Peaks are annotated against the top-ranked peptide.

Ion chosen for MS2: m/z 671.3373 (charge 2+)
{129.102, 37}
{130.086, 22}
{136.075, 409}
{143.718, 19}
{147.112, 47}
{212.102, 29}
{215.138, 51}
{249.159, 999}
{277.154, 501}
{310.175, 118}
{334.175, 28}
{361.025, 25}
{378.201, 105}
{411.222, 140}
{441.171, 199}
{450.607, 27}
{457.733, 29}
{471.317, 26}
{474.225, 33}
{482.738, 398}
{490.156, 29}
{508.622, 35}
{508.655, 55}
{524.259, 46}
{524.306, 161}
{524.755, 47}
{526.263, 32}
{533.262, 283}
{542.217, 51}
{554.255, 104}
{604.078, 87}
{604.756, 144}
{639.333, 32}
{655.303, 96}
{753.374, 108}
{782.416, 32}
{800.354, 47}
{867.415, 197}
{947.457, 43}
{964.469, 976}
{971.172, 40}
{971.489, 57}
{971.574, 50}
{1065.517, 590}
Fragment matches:
y1-H2O 129.102
y1-NH3 130.086
imm. Y 136.075
y1 147.112
internal-PN 212.102
internal-IT 215.138
a2 249.159
b2 277.154
y2 310.175
b3 378.201
y3 411.222
internal-PNND 441.171
y8-NH3^2+ 474.225
y8^2+ 482.738
y9-H2O^2+ 524.259
y4 524.306
y9^2+ 533.262
internal-PNNDI 554.255
y5 639.333
internal-PNNDIT 655.303
y6 753.374
b7-H2O 800.354
y7 867.415
y8 964.469
y9 1065.517
Sequence: YITPNNDITYK
Estimated confidence: high
Not ruled out: n/a
Mods: none
Theoretical neutral mass: 1340.6612 Da
Bonds covered: 9 of 10
Protein: Sulfide dehydrogenase (SS50377_19044, V6LCE2)
Position in protein: 25-35
Measured neutral mass: 1340.660 Da
Stretches of unproven order: Y1-I2

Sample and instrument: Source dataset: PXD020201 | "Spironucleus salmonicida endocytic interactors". Taxon: Spironucleus salmonicida. Sample conditions: extract: native anti-HA co-immunoprecipitation eluate. Digestion enzyme: trypsin. Measurements were performed with Orbitrap Fusion Lumos as the instrument.